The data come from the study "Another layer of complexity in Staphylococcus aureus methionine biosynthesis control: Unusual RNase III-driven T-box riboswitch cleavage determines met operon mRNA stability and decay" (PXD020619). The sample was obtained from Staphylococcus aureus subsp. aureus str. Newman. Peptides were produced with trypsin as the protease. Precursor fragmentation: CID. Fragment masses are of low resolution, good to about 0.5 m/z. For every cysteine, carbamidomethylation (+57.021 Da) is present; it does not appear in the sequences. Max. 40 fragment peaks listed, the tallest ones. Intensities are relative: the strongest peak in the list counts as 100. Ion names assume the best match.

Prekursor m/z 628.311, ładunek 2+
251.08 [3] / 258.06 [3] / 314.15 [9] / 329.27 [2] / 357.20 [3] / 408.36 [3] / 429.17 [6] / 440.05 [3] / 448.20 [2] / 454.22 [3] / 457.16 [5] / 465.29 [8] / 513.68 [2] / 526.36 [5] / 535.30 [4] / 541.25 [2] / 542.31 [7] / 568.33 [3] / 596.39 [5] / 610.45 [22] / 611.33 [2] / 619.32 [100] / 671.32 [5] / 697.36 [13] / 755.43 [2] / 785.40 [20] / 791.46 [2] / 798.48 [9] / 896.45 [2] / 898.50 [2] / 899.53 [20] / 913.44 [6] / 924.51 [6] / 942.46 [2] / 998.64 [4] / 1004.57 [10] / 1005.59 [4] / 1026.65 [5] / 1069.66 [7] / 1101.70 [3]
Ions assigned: y2 (314.15), y3 (429.17), y4 (542.31), y5 (671.32), y6 (785.40), y7 (913.44), y8 (1026.65), b8 (942.46), y7-17 (896.45), b4-17 (454.22), b5-17 (568.33), b6-17 (697.36), b8-18 (924.51), prec-18^2 (619.32)
Peptide: QTIQNELDER(+10.01)
Confidence: very strong
Modifications: a heavy SILAC label on R10
Theoretical neutral mass: 1254.6080 Da
Share of listed intensity explained: 58%
Backbone bonds with an ion: 7 of 9
Neutral mass: 1254.607 Da
Residues the ladder does not order: Q1-T2, E9-R10